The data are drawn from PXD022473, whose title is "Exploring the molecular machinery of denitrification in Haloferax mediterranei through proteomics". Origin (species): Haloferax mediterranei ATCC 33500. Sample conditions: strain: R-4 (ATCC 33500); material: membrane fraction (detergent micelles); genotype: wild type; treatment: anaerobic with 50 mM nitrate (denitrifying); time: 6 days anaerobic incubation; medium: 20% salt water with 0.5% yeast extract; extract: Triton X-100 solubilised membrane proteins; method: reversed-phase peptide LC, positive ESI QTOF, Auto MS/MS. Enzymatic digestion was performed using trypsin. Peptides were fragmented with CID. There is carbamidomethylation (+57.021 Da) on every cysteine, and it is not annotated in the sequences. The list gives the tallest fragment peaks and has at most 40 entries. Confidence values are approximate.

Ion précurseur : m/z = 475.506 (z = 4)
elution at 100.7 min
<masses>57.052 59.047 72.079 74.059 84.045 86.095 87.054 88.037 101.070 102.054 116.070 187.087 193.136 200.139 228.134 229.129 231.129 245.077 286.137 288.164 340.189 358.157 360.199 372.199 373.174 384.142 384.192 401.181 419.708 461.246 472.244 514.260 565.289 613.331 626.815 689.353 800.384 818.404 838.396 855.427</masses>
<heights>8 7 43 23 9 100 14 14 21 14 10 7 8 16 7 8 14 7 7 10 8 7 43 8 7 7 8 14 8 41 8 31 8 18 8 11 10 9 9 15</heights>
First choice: DREIVQNILEDLTGQR
Certainty: 60%
Next best: DRELVQNILEDLTGQR (35%)
Measured neutral mass: 1897.995 Da
Peak identities for the leading candidate: 86.095 [imm(L/I)], 360.199 [y3], 72.079 [imm(V)], 461.246 [y4], 514.260 [b4], 74.059 [imm(T)], 101.070 [imm(Q)], 613.331 [b5], 200.139 [int(VQ-CO)], 855.427 [b7], 102.054 [imm(E)], 231.129 [y4++], 401.181 [b3], 689.353 [y6], 800.384 [y7-H2O], 84.045 [imm(E-H2O)], 818.404 [y7], 838.396 [b7-NH3], 419.708 [b7-NH3++], 245.077 [int(ED)], 228.134 [int(VQ)]